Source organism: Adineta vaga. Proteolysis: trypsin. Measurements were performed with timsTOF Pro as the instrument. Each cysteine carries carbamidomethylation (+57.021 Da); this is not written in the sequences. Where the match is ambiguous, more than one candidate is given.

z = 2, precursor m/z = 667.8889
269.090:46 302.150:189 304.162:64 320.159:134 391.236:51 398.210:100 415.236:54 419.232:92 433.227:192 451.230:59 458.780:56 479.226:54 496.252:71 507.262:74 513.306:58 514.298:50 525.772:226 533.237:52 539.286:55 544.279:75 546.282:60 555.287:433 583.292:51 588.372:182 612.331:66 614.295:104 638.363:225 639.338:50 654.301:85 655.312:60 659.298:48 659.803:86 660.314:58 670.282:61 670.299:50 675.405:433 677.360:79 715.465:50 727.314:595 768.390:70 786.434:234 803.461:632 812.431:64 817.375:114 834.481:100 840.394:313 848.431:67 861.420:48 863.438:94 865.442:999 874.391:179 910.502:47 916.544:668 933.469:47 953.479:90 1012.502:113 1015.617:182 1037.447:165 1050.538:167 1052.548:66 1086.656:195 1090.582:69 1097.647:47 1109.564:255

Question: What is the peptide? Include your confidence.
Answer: FTAVLQSGLSALK (0.99)

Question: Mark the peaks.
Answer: 588.37 [y(6)] | 675.41 [y(7)] | 803.46 [y(8)] | 916.54 [y(9)] | 458.78 [y(9) 2+] | 1015.62 [y(10)] | 1086.66 [y(11)] | 320.16 [b(3)] | 419.23 [b(4)] | 786.43 [y(8)-NH3] | 302.15 [b(3)-H2O] | 514.30 [b(5)-H2O] | 391.24 [a(4)]

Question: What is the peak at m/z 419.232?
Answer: The m/z 419.232 peak is b(4), meaning the first 4 residues (FTAV), charge 1+.